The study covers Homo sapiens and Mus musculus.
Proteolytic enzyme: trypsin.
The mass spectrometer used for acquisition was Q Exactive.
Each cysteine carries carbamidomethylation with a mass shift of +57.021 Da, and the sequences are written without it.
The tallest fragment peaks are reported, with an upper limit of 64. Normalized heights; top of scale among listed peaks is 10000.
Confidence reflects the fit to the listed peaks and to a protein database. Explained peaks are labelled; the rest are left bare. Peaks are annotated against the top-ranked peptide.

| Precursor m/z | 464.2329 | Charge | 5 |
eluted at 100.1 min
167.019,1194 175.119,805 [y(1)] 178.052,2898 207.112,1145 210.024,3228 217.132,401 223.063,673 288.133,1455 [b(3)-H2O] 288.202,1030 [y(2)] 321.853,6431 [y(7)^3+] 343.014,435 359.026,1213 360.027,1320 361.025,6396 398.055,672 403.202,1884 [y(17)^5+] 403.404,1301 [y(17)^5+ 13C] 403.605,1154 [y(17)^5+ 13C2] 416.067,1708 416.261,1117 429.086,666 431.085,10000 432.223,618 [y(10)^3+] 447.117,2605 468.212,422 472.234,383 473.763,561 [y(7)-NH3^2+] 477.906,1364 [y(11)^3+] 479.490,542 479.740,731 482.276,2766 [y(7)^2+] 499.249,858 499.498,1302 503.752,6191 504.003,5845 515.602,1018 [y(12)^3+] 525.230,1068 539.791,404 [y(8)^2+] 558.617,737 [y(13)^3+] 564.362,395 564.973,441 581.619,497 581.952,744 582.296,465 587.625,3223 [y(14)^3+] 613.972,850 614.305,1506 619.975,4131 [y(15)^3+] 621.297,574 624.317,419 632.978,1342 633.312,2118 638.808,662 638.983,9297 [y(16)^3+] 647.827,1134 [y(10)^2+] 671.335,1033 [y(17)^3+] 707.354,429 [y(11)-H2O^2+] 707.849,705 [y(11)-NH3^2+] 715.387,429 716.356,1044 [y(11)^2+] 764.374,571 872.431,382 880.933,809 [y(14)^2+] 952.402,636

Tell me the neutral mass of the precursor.
2316.128 Da, the result of (m/z minus 1.00728) times 5.

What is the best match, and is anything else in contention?
ASFPGPSELHSEDSRFRELR (prob. 0.99)